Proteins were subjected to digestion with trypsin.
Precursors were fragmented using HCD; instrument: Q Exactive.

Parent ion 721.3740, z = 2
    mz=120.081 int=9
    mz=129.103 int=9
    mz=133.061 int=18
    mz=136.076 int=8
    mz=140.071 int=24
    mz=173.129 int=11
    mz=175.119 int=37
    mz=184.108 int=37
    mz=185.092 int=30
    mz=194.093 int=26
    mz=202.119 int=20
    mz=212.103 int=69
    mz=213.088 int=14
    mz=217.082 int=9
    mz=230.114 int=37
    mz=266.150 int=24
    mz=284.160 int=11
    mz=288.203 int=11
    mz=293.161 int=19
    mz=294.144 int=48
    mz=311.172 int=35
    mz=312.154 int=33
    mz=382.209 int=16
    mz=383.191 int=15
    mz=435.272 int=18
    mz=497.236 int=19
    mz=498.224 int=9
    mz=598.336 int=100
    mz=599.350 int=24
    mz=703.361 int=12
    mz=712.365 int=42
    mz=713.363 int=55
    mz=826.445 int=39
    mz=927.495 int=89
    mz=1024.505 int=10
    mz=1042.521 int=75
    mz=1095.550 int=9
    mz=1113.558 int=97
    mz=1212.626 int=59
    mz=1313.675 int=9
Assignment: QTVADTLDYFLR - high, 99%
Monoisotopic mass: 1440.7249 Da | Precursor mass error: +5.9 ppm | Bond coverage: 11 of 11 | Residues whose order the peaks leave open: none
Marked peaks:
  120.081 Imm-F
  136.076 Imm-Y
  175.119 y1
  202.119 a2
  212.103 b2-H2O
  213.088 b2-NH3
  217.082 DT internal
  230.114 b2
  288.203 y2
  311.172 b3-H2O
  312.154 b3-NH3
  382.209 b4-H2O
  383.191 b4-NH3
  435.272 y3
  497.236 b5-H2O
  498.224 b5-NH3
  598.336 y4
  712.365 precursor-H2O++
  713.363 y5
  826.445 y6
  927.495 y7
  1024.505 y8-H2O
  1042.521 y8
  1095.550 y9-H2O
  1113.558 y9
  1212.626 y10
  1313.675 y11